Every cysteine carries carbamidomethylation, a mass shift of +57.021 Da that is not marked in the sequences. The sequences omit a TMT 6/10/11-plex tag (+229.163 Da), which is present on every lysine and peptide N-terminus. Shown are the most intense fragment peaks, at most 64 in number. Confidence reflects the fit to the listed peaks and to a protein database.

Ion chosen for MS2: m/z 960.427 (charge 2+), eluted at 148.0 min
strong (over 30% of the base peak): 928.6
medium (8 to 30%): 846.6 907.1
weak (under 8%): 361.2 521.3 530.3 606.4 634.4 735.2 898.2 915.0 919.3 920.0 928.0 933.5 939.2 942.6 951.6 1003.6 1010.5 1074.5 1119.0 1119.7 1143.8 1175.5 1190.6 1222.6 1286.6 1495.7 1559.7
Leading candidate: MCLPDSWAM[Oxidation]NMYR
ID confidence: 50%
Close rivals: MCLPDSWAMNM[Oxidation]YR - 45%
Positional isomers that this scan does not fully resolve.
Neutral mass: 1918.839 Da
Fragment annotation (best match): 846.6 -> b_5 | 1074.5 -> y_8 | 1286.6 -> y_10 | 634.4 -> b_3 | 521.3 -> b_2 | 951.6 -> precursor-18(2+) | 1190.6 -> b_8 | 606.4 -> a_3 | 361.2 -> b_1 | 933.5 -> b_6

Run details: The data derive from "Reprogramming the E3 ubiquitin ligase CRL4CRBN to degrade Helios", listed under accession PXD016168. In terms of species, the sample is from Homo sapiens. Digestion was done with trypsin. The mass spectrometer used was Orbitrap Fusion Lumos, with CID as the fragmentation method. Fragment m/z values are accurate only to about 0.5.